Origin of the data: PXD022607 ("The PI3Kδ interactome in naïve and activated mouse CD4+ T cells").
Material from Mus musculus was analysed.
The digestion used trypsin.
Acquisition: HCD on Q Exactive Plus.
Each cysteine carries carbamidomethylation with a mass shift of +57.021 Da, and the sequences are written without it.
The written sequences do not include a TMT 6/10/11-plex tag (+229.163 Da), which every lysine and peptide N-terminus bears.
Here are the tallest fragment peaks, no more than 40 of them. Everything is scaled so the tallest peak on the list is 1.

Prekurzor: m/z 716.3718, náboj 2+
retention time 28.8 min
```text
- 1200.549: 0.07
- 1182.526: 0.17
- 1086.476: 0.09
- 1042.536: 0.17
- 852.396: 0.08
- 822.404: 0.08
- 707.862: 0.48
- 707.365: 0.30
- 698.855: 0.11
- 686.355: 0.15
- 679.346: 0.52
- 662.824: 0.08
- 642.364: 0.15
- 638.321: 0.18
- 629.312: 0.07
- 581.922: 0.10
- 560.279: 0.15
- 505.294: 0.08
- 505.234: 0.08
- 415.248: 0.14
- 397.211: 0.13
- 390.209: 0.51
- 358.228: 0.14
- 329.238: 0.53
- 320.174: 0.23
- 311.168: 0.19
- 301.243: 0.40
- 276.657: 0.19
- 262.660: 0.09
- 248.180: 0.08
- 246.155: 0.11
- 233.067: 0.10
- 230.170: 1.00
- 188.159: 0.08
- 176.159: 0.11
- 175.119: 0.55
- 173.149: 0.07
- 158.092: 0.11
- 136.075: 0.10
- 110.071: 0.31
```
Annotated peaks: 175.119 is y1; 390.209 is y3; 505.234 is y4; 329.238 is b1; 642.364 is b4; 1042.536 is b7; 629.312 is b9^2; 158.092 is y1-NH3; 1086.476 is y9-NH3; 301.243 is a1; 707.365 is p-H2O^2; 707.862 is p-NH3^2; 230.170 is intact tag
Leading candidate: VPTDREDSQR (confident, 99%)
Chemical formula: C55[13C]4H99N18[15N]O22; From protein: Semaphorin-4D (Sema4d, O09126); Location: 825-834; Observed mass: 1430.729 Da